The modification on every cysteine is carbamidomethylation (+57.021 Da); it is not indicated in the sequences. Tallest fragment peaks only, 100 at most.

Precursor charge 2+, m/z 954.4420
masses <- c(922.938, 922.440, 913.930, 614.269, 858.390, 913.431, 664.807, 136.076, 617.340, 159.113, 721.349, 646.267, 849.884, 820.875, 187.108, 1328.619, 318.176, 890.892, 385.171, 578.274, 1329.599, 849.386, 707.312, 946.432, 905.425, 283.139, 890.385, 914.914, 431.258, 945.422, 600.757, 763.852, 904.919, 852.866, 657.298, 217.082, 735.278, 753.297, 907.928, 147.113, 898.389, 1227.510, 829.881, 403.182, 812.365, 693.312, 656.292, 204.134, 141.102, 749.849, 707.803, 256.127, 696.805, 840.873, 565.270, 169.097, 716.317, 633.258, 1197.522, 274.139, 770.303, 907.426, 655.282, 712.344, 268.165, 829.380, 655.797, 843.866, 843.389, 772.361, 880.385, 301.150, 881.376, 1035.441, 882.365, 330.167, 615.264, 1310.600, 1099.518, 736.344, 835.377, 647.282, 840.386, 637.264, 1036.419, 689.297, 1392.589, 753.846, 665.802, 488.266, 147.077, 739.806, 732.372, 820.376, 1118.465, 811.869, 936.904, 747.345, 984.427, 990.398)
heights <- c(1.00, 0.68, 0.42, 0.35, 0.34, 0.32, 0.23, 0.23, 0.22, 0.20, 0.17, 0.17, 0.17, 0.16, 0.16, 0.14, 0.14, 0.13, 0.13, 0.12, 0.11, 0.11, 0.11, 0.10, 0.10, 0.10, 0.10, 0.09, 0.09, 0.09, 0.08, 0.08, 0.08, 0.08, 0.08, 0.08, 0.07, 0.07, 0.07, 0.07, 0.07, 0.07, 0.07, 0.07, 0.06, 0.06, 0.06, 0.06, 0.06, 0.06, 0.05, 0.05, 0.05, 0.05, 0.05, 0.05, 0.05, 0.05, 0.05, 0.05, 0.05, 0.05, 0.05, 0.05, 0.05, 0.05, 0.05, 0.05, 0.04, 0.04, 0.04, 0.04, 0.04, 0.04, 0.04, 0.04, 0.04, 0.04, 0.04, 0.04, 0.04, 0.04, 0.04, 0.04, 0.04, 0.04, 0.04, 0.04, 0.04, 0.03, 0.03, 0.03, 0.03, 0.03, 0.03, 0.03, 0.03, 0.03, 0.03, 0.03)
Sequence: SVSELPIM(+15.99)HQDWLNGK with a potassium ion in place of a proton (+37.956 Da) (unlocalised)
Confidence: 0.90
Measured neutral mass: 1906.869 Da
Identified fragments: 147.113 is y1, 159.113 is a2, 169.097 is b2-H2O, 187.108 is b2, 204.134 is y2, 256.127 is b3-H2O, 274.139 is b3, 301.150 is y3-NH3, 318.176 is y3, 330.167 is internal SEL, 385.171 is b4-H2O, 403.182 is b4, 431.258 is y4, 617.340 is y5, 637.264 is b11-H2O^2+, 646.267 is b11^2+, 664.807 is y11-CH4SO^2+, 696.805 is y11^2+, 753.297 is y6-NH3, 843.866 is b14-H2O^2+, 852.866 is b14^2+, 881.376 is b15^2+, 898.389 is y7, 922.440 is p-CH4SO^2+, 922.938 is p-CH4SO^2+ isotope, 945.422 is p-H2O^2+, 1035.441 is y8, 1328.619 is y11-CH4SO

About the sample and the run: Taxonomy: Saccharomyces cerevisiae. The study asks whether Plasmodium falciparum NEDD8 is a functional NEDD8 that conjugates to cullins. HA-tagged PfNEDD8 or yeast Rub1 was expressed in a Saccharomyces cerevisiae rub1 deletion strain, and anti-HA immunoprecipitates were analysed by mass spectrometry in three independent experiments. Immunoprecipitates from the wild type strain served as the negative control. Sample details: strain: BY4741; material: anti-HA immunoprecipitate of cell lysate; genotype: rub1 deletion expressing HA-tagged yeast Rub1; treatment: anti-HA immunoprecipitation; medium: YPD; extract: in-gel tryptic digest. The digestion used trypsin. Data were collected with HCD fragmentation on Q Exactive HF.